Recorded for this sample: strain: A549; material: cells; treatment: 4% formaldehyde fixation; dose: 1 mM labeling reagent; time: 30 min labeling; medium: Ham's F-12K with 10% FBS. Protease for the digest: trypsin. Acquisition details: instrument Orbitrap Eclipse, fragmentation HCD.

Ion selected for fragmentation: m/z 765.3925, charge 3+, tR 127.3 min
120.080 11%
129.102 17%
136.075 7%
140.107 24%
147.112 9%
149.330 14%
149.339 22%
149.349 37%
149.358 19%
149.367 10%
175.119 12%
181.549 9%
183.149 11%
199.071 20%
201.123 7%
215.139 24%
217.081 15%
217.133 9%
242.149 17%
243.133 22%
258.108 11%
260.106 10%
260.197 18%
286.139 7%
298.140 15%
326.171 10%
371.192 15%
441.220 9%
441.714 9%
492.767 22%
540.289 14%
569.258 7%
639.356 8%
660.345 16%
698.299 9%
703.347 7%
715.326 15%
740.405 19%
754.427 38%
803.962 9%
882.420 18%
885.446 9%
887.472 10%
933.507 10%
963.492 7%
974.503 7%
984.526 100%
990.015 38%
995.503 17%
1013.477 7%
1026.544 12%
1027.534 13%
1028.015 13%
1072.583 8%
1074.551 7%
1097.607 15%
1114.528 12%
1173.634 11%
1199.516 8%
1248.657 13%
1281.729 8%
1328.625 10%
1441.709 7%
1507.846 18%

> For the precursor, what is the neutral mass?
Subtract 1.00728 from the m/z and multiply the result by 3: 2293.156 Da.

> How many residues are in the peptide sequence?
Its length is 19 residues.

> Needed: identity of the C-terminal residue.
The residue is arginine (R).

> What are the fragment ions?
immonium F at 120.080, y1 at 175.119, b2-H2O at 199.071, b2 at 217.081, b3-H2O at 298.140, internal PLD at 326.171, y3 at 441.220, y8++ at 492.767, y4 at 540.289, internal PLDDQ at 569.258, y5 at 639.356, y16+++ at 660.345, internal PLDDQE at 698.299, y6 at 740.405, y7 at 887.472, y8 at 984.526, y16++ at 990.015, y18-NH3++ at 1074.551, y9 at 1097.607, y10 at 1281.729

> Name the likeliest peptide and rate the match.
ESVPLDDQEK(+56.03)LPFTVVHER
Posterior probability: 90%
Competing matches: -